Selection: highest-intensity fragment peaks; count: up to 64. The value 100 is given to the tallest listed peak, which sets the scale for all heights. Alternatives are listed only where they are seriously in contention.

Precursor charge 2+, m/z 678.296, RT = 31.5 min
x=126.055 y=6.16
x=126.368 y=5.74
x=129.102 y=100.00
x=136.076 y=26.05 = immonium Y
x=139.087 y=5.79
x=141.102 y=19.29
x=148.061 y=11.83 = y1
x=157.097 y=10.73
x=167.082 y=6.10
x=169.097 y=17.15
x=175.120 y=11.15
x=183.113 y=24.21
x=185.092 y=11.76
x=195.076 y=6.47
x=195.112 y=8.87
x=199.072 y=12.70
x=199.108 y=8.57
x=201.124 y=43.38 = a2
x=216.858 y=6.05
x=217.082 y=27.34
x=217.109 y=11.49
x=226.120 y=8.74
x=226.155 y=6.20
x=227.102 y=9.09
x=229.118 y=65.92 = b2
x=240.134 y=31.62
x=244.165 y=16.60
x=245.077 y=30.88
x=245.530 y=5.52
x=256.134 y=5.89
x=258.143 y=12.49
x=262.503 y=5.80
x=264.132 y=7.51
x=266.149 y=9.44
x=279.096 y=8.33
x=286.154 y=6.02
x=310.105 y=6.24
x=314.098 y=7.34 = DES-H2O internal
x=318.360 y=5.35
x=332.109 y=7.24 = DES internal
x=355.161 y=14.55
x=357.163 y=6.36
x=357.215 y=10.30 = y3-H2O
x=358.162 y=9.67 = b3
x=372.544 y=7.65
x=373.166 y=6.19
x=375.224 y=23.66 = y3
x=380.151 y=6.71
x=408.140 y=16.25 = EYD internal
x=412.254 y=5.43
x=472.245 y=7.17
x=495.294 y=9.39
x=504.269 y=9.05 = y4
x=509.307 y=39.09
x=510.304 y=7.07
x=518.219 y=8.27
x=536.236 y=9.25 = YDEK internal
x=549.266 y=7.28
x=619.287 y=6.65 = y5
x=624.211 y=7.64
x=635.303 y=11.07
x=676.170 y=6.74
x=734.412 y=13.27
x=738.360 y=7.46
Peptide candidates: {"LDESEYDEKVE": "confident, 99%"}
Mods: none
Formula: C57H86N12O26
Theoretical neutral mass: 1354.5776 Da
Share of listed intensity explained: 28%
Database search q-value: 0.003
From protein: Conidial surface nicotinamide adenine dinucleotide glycohydrolase nadA (nadA, Q4WL81)
Specificity: one end was not made by the enzyme

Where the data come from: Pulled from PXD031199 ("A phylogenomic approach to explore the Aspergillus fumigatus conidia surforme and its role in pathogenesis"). Conditions of this sample: material: conidial surface peptides (trypsin shaving); medium: potato dextrose agar. The proteins underwent trypsin digestion. For these measurements the instrument was Q Exactive HF.